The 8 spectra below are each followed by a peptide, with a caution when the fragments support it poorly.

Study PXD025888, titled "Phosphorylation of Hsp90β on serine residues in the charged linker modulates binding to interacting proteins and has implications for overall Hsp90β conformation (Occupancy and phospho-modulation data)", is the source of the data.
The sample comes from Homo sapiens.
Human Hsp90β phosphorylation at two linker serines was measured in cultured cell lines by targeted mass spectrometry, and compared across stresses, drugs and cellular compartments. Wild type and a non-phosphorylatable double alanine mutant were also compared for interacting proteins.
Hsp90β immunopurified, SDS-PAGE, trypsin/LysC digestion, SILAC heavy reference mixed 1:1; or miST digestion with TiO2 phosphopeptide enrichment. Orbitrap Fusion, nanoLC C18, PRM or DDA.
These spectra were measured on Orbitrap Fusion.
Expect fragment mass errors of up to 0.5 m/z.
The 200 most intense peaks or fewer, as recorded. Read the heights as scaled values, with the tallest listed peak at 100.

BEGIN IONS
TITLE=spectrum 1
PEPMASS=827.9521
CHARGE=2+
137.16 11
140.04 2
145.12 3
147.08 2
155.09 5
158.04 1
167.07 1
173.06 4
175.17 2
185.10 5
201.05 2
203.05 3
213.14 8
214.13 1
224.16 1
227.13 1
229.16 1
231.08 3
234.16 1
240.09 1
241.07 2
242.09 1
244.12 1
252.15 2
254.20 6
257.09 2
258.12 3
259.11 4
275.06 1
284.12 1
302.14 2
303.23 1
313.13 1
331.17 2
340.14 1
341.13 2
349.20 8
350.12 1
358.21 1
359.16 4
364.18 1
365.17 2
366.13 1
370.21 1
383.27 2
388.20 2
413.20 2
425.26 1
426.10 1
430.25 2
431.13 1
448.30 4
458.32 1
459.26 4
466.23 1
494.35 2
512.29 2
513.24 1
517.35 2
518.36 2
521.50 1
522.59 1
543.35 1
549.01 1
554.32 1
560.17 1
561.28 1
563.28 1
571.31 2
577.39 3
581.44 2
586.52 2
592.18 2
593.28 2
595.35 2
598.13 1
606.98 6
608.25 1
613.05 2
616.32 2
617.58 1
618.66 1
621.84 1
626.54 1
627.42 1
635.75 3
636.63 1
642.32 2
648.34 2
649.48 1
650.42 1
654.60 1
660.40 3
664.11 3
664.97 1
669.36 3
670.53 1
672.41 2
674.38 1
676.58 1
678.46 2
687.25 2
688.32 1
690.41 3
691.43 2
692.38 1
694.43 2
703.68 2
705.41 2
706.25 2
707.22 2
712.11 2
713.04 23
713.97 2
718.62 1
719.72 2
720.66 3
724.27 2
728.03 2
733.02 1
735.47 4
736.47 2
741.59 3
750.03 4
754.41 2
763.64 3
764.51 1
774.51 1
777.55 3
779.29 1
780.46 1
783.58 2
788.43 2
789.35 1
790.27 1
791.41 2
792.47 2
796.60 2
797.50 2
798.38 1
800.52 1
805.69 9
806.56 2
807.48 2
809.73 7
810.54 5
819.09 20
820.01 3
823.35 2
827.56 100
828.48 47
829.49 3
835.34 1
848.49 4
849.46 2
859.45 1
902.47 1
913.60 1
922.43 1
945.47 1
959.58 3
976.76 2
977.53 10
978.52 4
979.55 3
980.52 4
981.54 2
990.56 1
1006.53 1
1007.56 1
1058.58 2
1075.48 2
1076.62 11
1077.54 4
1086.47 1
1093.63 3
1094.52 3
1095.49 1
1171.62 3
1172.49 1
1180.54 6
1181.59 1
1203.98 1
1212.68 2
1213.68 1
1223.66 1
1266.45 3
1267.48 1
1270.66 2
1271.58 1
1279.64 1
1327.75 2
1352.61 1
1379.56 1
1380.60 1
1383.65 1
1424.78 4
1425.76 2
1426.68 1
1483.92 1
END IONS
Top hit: ETPDK[Label:13C(6)15N(2)]VELSK[Label:13C(6)15N(2)]EEVK[Label:13C(6)15N(2)] (prob. 0.99)
Mods: a heavy SILAC label on K5, a heavy SILAC label on K10 and a heavy SILAC label on K14; Mass error: +0.6 ppm; From protein: Periodic tryptophan protein 1 homolog (PWP1, Q13610); Stretches of unproven order: none
Explained peaks:
mz,ion
137.16,y1-H2O
155.09,y1
203.05,a2
213.14,b2-H2O
231.08,b2
254.20,y2
365.17,y3-H2O
383.27,y3
512.29,y4
513.24,y4 isotope
606.98,y10++
648.34,y5
649.48,y5 isotope
650.42,a6
660.40,b6-H2O
678.46,b6
713.04,y12++
735.47,y6
736.47,y6 isotope
763.64,y13++
819.09,precursor-H2O++
848.49,y7
849.46,y7 isotope
902.47,b8-H2O
977.53,y8
978.52,y8 isotope
990.56,b9-NH3
1058.58,y9-H2O
1076.62,y9
1077.54,y9 isotope
1212.68,y10
1213.68,y10 isotope
1327.75,y11
1383.65,b12-H2O
1424.78,y12
1425.76,y12 isotope

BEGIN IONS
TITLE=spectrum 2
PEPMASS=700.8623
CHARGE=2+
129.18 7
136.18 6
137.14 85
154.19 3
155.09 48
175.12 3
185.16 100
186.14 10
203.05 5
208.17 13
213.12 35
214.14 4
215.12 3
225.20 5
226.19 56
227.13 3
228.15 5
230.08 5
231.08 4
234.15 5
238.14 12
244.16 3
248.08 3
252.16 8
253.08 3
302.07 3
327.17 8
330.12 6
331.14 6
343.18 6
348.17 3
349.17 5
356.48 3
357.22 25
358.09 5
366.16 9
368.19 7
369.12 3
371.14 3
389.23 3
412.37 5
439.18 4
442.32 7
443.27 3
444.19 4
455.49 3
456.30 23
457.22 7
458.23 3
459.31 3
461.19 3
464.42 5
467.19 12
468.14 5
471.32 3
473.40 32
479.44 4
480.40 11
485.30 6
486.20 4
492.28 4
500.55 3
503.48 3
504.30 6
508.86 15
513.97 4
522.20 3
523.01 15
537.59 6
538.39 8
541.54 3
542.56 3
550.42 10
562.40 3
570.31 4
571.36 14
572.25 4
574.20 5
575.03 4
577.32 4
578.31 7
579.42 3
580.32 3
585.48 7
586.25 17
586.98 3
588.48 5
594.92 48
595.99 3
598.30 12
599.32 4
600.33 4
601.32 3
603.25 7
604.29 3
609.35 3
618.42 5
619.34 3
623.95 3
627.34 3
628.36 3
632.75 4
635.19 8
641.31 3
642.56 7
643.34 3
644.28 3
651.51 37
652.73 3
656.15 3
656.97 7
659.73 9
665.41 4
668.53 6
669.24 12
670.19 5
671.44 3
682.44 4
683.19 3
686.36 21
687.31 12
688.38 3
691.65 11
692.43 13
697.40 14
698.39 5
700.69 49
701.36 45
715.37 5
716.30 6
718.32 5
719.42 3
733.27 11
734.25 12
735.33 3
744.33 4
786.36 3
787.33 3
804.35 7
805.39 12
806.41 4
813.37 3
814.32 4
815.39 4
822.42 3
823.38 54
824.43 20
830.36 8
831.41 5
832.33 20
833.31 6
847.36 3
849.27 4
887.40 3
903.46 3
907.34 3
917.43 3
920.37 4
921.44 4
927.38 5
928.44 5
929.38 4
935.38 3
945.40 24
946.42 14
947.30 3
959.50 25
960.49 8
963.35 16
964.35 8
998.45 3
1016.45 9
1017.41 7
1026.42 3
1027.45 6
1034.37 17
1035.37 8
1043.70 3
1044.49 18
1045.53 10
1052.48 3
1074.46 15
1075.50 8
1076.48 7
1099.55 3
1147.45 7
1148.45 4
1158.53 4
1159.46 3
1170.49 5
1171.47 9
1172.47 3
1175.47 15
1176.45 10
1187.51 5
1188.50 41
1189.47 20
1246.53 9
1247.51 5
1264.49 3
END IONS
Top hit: VINDK[Label:13C(6)15N(2)]HDDVMAK[Label:13C(6)15N(2)] (prob. 0.99)
Mods: a heavy SILAC label on K5 and a heavy SILAC label on K12; Mass error: -0.0 ppm; From protein: 26S proteasome non-ATPase regulatory subunit 1 (PSMD1, Q99460); Stretches of unproven order: none
Explained peaks:
mz,ion
137.14,y1-H2O
155.09,y1
185.16,a2
208.17,y2-H2O
213.12,b2
226.19,y2
327.17,b3
357.22,y3
358.09,y3 isotope
442.32,b4
456.30,y4
457.22,y4 isotope
473.40,b8++
480.40,y8++
550.42,a5
571.36,y5
572.25,y5 isotope
578.31,b5
579.42,b5 isotope
594.92,y10++
651.51,y11++
686.36,y6
687.31,y6 isotope
697.40,b6-H2O
715.37,b6
805.39,y7-H2O
813.37,b7-NH3
823.38,y7
824.43,y7 isotope
830.36,b7
831.41,b7 isotope
928.44,b8-NH3
929.38,b8-NH3 isotope
945.40,b8
946.42,b8 isotope
959.50,y8
960.49,y8 isotope
1027.45,b9-NH3
1044.49,b9
1045.53,b9 isotope
1074.46,y9
1075.50,y9 isotope
1158.53,b10-NH3
1159.46,b10-NH3 isotope
1175.47,b10
1176.45,b10 isotope
1188.50,y10
1189.47,y10 isotope
1246.53,b11
1247.51,b11 isotope

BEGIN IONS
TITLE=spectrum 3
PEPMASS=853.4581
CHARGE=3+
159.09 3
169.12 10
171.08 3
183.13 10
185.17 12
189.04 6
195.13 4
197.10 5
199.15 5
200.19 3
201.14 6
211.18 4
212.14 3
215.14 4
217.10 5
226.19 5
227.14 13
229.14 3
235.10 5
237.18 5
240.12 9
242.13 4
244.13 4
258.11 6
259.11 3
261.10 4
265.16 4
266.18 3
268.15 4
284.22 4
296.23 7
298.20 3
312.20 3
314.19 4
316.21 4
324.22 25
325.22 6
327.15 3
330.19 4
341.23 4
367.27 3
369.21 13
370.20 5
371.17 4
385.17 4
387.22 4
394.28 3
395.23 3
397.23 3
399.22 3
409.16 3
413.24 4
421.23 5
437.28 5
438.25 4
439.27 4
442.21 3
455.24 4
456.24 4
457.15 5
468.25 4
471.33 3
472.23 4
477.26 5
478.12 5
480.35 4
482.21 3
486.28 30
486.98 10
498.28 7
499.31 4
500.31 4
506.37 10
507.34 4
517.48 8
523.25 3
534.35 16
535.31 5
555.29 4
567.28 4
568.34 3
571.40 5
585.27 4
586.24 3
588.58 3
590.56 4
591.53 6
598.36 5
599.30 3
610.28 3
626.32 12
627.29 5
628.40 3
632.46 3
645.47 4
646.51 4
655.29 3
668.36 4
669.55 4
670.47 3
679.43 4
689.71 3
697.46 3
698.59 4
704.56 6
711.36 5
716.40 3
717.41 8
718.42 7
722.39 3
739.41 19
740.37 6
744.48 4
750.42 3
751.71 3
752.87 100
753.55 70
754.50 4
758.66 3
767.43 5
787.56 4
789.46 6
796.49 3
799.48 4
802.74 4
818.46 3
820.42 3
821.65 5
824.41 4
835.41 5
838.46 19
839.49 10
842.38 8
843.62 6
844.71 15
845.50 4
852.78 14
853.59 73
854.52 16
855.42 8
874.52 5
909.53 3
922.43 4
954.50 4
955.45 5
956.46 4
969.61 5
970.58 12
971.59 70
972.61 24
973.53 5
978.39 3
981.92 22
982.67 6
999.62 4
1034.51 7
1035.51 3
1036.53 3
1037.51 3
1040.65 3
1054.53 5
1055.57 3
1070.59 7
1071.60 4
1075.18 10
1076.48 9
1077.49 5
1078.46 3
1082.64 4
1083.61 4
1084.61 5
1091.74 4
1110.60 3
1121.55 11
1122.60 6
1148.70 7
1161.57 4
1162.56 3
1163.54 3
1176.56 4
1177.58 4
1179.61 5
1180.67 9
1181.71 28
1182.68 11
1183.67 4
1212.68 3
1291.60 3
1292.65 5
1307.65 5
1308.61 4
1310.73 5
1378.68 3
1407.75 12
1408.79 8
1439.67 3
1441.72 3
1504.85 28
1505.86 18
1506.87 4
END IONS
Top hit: SEPAAEEGALVPPEPIPGTAQPVK[Label:13C(6)15N(2)]R[Label:13C(6)15N(4)] (prob. 0.99)
Mods: a heavy SILAC label on K24 and a heavy SILAC label on R25; Mass error: +0.7 ppm; From protein: Tether containing UBX domain for GLUT4 (ASPSCR1, Q9BZE9); Stretches of unproven order: S1-E2, E7-A9, G18-T19, P22-K24
Explained peaks:
mz,ion
185.17,y1
189.04,a2
217.10,b2
314.19,b3
385.17,b4
456.24,b5
486.28,y9++
517.48,y4
585.27,b6
645.47,y5
716.40,y6
752.87,y14++
842.38,b9
874.52,y8
955.45,b10
971.59,y9
972.61,y9 isotope
1054.53,b11
1055.57,b11 isotope
1084.61,y10
1181.71,y11
1182.68,y11 isotope
1310.73,y12
1407.75,y13
1408.79,y13 isotope
1504.85,y14
1505.86,y14 isotope

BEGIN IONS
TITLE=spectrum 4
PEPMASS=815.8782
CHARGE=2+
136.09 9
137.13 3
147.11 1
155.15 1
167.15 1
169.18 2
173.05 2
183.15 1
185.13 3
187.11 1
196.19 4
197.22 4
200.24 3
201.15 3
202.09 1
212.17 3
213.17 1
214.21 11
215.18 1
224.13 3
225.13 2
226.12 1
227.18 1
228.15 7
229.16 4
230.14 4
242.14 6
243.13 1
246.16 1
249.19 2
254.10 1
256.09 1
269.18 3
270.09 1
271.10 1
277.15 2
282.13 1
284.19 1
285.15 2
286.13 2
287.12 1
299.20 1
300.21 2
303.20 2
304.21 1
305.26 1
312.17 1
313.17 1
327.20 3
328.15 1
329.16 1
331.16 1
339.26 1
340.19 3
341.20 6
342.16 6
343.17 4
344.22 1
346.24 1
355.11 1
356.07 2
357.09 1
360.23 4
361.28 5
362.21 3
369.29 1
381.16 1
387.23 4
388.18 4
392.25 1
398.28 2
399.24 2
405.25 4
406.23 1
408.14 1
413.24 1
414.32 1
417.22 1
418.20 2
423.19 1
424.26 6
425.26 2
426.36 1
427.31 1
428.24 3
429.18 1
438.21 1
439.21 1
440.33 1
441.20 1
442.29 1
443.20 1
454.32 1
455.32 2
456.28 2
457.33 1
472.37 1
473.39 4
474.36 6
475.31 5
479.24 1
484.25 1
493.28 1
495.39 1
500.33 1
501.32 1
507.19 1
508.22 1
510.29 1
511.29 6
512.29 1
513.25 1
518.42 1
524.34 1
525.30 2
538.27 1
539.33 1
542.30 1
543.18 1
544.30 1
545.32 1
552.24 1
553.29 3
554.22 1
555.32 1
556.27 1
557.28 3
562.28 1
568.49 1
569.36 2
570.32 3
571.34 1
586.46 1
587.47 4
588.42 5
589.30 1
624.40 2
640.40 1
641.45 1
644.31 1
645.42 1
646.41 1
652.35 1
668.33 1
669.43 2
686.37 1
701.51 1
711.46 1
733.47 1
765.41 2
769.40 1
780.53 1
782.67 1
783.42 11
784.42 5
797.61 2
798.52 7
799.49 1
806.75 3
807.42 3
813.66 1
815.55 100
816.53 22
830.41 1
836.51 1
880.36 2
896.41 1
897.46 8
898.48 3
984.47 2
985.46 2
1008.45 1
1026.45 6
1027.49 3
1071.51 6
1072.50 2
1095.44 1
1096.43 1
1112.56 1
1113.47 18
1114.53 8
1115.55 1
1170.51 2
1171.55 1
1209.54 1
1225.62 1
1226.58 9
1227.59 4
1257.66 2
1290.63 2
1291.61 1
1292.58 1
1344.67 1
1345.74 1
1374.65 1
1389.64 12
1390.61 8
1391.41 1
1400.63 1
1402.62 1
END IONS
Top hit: not identified

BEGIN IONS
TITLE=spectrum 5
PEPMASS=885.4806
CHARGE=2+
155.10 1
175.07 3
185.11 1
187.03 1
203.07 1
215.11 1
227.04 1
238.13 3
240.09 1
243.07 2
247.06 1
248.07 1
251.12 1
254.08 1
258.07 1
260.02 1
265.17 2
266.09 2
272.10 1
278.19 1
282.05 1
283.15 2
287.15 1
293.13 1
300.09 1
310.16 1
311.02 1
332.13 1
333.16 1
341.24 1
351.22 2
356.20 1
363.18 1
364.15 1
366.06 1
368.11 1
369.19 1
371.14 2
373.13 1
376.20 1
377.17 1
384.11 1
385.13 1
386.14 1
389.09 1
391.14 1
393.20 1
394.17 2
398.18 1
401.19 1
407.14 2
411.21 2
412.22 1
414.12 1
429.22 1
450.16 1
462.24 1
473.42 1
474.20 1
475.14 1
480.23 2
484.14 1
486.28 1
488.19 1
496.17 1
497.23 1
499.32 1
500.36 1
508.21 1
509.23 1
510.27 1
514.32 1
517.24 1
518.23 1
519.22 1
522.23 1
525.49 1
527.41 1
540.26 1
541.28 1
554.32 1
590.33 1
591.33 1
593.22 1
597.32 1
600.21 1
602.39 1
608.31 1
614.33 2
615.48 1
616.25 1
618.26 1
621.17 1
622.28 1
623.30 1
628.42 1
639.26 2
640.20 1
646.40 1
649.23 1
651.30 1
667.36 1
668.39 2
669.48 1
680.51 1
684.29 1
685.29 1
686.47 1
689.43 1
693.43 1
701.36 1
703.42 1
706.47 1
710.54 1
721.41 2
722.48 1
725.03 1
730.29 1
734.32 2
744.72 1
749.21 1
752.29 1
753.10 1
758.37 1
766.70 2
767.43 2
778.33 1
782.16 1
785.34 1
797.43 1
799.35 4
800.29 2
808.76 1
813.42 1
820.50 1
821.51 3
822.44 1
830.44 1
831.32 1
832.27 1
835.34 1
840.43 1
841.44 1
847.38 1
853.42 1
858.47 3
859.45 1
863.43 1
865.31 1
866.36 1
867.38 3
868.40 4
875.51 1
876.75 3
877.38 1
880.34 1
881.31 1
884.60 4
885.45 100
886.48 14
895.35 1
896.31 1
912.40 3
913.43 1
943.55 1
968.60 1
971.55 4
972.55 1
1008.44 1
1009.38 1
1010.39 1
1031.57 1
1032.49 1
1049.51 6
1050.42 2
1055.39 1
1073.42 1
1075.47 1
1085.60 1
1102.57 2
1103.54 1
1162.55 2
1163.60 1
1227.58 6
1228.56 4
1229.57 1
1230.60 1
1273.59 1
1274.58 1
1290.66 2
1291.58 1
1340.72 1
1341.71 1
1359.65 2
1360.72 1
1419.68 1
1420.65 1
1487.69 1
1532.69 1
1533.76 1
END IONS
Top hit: TK[Label:13C(6)15N(2)]LEQLHIMQEQQK[Label:13C(6)15N(2)] (prob. 0.99)
Mods: a heavy SILAC label on K2 and a heavy SILAC label on K14; Mass error: -0.6 ppm; From protein: SCY1-like protein 2 (SCYL2, Q6P3W7); Stretches of unproven order: T1-K2
Explained peaks:
mz,ion
155.10,y1
238.13,b2
265.17,y2-H2O
266.09,y2-NH3
283.15,y2
333.16,b3-H2O
351.22,b3
393.20,y3-H2O
394.17,y3-NH3
411.21,y3
412.22,y3 isotope
462.24,b4-H2O
480.23,b4
522.23,y4-H2O
540.26,y4
590.33,b5-H2O
591.33,b5-NH3
608.31,b5
651.30,y5-NH3
668.39,y5
669.48,y5 isotope
693.43,a6
703.42,b6-H2O
721.41,b6
722.48,b6 isotope
799.35,y6
800.29,y6 isotope
840.43,b7-H2O
858.47,b7
859.45,b7 isotope
876.75,precursor-H2O++
912.40,y7
913.43,y7 isotope
971.55,b8
972.55,b8 isotope
1049.51,y8
1050.42,y8 isotope
1085.60,b9-NH3
1102.57,b9
1103.54,b9 isotope
1162.55,y9
1163.60,y9 isotope
1230.60,b10
1290.66,y10
1291.58,y10 isotope
1359.65,b11
1360.72,b11 isotope
1419.68,y11
1420.65,y11 isotope
1487.69,b12
1532.69,y12

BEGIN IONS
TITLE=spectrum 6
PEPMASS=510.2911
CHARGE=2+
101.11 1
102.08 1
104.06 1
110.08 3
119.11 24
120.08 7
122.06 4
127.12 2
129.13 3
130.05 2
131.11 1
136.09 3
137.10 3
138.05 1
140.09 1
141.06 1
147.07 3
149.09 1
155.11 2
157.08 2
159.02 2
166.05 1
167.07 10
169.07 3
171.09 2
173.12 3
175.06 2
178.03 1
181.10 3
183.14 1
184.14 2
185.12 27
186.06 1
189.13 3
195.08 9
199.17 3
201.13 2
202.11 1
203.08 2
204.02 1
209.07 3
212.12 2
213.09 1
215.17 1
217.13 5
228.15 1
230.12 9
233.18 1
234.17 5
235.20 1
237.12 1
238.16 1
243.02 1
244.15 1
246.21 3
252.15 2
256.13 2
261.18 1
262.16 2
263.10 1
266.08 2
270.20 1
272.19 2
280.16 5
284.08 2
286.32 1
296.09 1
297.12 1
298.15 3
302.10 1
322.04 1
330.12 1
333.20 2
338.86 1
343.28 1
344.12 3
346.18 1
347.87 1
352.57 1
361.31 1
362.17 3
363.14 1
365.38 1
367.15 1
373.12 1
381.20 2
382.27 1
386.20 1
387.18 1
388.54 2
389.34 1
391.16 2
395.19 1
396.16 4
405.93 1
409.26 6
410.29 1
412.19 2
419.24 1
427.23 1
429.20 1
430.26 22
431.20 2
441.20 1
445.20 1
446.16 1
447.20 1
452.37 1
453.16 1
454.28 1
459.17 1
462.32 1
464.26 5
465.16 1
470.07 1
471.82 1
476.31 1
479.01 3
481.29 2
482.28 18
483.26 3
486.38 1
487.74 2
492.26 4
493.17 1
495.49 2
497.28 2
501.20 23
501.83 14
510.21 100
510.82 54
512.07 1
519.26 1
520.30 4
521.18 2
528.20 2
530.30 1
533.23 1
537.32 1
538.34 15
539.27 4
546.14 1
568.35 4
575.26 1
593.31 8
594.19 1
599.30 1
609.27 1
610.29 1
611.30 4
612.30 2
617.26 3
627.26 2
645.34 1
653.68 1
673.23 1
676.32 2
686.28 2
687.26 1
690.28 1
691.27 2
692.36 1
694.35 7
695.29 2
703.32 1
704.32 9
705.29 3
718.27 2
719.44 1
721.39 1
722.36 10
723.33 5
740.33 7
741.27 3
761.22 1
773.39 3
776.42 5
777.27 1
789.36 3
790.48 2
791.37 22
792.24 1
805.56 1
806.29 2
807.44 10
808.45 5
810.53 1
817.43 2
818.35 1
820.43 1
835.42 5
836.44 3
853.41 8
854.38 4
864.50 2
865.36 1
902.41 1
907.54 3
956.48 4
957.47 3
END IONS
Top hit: R[Label:13C(6)15N(4)]LEEPSLR[Label:13C(6)15N(4)] (prob. 0.99)
Mods: a heavy SILAC label on R1 and a heavy SILAC label on R8; Mass error: +0.2 ppm; From protein: Dynamin-1-like protein (DNM1L, O00429); Stretches of unproven order: P5-S6
Explained peaks:
mz,ion
167.07,y1-H2O
185.12,y1
252.15,a2
262.16,b2-H2O
280.16,b2
298.15,y2
381.20,a3
409.26,b3
410.29,b3 isotope
464.26,y4-H2O
465.16,y4-H2O isotope
482.28,y4
483.26,y4 isotope
501.20,precursor-H2O++
520.30,b4-H2O
538.34,b4
539.27,b4 isotope
611.30,y5
612.30,y5 isotope
617.26,b5-H2O
704.32,b6-H2O
722.36,b6
740.33,y6
741.27,y6 isotope
817.43,b7-H2O
818.35,b7-H2O isotope
835.42,b7
853.41,y7
854.38,y7 isotope

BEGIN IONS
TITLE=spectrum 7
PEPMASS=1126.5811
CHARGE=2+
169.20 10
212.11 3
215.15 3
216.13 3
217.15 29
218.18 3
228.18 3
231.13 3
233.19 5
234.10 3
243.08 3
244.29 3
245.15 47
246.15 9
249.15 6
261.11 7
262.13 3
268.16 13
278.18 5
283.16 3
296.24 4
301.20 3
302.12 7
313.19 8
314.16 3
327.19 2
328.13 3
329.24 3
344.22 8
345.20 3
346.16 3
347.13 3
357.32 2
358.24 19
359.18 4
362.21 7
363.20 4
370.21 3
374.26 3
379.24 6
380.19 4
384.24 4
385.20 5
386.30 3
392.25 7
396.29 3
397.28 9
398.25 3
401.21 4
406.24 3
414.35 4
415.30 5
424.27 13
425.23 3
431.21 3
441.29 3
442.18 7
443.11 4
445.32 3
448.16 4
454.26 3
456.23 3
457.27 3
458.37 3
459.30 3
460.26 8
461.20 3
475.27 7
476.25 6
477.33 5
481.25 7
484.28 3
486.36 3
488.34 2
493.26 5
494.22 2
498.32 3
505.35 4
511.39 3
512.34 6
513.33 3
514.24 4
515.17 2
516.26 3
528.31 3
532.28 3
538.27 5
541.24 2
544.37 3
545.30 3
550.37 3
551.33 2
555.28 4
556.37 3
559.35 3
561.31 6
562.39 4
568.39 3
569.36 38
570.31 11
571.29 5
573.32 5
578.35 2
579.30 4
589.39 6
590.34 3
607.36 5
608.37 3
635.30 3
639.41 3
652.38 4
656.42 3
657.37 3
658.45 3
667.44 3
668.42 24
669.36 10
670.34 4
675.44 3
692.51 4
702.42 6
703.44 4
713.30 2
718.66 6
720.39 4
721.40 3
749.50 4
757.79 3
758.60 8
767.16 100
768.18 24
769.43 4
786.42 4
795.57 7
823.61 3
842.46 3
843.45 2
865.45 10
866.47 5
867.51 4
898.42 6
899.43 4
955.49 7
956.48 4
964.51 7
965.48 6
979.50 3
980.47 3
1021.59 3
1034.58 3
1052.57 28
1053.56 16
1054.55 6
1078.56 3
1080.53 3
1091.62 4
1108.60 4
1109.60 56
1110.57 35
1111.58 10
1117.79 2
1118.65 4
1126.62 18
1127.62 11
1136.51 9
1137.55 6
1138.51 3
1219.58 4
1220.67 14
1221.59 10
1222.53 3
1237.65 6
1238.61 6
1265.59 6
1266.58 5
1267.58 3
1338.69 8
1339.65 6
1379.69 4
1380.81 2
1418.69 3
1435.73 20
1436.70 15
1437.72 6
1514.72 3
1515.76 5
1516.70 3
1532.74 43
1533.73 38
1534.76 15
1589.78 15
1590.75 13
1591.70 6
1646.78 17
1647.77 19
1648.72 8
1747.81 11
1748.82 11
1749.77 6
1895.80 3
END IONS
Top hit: IMLFTGGPPTQGPGMVVGDELK[Label:13C(6)15N(2)] (prob. 0.99)
Mods: a heavy SILAC label on K22; Mass error: +0.2 ppm; From protein: Protein transport protein Sec23B (SEC23B, Q15437); Stretches of unproven order: I1-M2, M15-V16, L21-K22
Explained peaks:
mz,ion
217.15,a2
245.15,b2
268.16,y2
358.24,b3
359.18,b3 isotope
379.24,y3-H2O
397.28,y3
398.25,y3 isotope
505.35,b4
512.34,y4
569.36,y5
570.31,y5 isotope
578.35,a5
668.42,y6
669.36,y6 isotope
702.42,b7-H2O
720.39,b7
767.16,y15++
865.45,y18-H2O++
898.42,y8
899.43,y8 isotope
955.49,y9
956.48,y9 isotope
1034.58,y10-H2O
1052.57,y10
1053.56,y10 isotope
1109.60,y11
1110.57,y11 isotope
1220.67,y12-NH3
1221.59,y12-NH3 isotope
1237.65,y12
1238.61,y12 isotope
1338.69,y13
1339.65,y13 isotope
1418.69,y14-NH3
1435.73,y14
1436.70,y14 isotope
1515.76,y15-NH3
1516.70,y15-NH3 isotope
1532.74,y15
1533.73,y15 isotope
1589.78,y16
1590.75,y16 isotope
1646.78,y17
1647.77,y17 isotope
1747.81,y18
1748.82,y18 isotope

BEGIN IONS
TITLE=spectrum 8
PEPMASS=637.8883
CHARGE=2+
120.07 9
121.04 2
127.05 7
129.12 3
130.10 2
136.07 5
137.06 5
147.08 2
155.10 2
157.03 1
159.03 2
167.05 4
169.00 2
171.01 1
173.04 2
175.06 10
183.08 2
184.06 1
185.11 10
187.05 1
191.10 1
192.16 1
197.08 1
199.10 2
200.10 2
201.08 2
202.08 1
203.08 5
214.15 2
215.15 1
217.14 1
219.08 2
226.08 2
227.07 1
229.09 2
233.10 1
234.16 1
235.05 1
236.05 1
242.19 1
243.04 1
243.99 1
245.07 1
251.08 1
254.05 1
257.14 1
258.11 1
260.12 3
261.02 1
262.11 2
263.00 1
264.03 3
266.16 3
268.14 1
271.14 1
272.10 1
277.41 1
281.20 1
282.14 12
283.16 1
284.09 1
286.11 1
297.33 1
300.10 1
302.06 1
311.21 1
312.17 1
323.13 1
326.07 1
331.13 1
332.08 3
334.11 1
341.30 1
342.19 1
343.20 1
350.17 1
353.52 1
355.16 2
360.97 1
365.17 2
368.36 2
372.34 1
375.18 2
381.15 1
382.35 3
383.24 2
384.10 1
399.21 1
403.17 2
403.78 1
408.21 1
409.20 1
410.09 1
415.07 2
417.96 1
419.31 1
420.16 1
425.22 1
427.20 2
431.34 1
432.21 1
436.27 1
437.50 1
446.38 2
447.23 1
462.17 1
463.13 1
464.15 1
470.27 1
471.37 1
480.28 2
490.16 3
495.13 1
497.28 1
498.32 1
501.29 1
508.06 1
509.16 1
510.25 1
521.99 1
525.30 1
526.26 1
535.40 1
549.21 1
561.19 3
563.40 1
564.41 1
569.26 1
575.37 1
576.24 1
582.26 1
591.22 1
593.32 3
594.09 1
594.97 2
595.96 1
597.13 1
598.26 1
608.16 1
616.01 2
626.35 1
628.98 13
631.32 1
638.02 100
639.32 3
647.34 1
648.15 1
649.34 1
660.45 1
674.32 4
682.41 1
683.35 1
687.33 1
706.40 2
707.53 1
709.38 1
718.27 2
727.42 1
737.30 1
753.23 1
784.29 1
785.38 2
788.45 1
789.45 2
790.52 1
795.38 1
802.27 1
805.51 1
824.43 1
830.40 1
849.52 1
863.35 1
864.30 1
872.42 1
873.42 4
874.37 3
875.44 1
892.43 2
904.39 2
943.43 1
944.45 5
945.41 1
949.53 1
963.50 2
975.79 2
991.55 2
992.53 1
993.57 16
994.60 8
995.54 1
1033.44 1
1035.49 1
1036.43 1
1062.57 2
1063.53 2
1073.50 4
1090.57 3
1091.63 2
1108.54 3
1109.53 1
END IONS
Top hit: R[Label:13C(6)15N(4)]DPTLLVSVVR[Label:13C(6)15N(4)] (prob. 0.99)
Mods: a heavy SILAC label on R1 and a heavy SILAC label on R11; Mass error: -0.0 ppm; From protein: Exocyst complex component 3 (EXOC3, O60645); Stretches of unproven order: P3-T4
Explained peaks:
mz,ion
167.05,y1-H2O
185.11,y1
254.05,a2
264.03,b2-H2O
266.16,y2-H2O
282.14,b2
365.17,y3-H2O
383.24,y3
462.17,b4-H2O
470.27,y4
480.28,b4
569.26,y5
593.32,b5
628.98,precursor-H2O++
682.41,y6
706.40,b6
707.53,b6 isotope
788.45,b7-NH3
805.51,b7
892.43,b8
991.55,b9
992.53,b9 isotope
993.57,y9
994.60,y9 isotope
1090.57,b10
1091.63,b10 isotope
1108.54,y10
1109.53,y10 isotope